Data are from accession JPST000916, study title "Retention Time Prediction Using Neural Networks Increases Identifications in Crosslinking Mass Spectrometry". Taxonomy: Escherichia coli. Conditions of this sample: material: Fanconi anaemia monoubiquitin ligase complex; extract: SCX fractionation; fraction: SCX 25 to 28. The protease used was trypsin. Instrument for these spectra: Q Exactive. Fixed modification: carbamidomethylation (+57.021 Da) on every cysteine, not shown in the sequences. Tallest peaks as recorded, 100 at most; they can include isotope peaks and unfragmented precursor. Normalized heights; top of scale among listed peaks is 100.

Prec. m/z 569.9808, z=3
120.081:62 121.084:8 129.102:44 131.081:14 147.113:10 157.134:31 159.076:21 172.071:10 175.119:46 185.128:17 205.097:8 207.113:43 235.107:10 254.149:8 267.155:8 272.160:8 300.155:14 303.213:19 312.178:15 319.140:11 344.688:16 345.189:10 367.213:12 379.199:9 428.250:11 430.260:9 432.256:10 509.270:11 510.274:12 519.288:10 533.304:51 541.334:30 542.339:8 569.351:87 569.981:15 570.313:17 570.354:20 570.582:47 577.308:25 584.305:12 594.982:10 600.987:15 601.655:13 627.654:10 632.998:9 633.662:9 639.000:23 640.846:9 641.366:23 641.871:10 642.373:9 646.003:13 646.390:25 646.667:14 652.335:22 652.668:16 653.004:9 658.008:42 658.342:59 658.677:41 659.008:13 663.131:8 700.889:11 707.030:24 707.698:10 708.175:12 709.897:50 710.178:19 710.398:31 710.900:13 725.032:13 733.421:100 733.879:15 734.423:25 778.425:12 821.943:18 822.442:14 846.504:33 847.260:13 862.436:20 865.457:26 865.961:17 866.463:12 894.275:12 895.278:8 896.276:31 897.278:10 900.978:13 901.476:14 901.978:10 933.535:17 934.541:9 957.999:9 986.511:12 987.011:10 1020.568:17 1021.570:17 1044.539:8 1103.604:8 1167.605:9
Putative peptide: KIDAIM[+15.9949]SSLSITEKR, very high
Error: -1.8 ppm; Matched intensity: 31%; Protein's organism: Escherichia coli; Observed mass: 1706.921 Da; Residues whose order the peaks leave open: K1-I2, D3-A4
Ions assigned: y1 = 175.119; y4++ = 267.155; int. IDA = 300.155; y2 = 303.213; b6++ = 344.688; b6++ 13C = 345.189; y6++ = 367.213; b7-H2O++ = 379.199; b4 = 428.250; y3 = 432.256; y4 = 533.304; b5 = 541.334; b5 13C = 542.339; parent+++ = 569.981; parent+++ 13C = 570.313; y10++ = 584.305; y11++ = 640.846; y5 = 646.390; y6 = 733.421; y13++ = 733.879; y6 13C = 734.423; y7 = 846.504; b8 = 862.436; y8 = 933.535; y8 13C = 934.541; y9 = 1020.568; y9 13C = 1021.570; b10-H2O = 1044.539; y10-CH4SO = 1103.604; y10 = 1167.605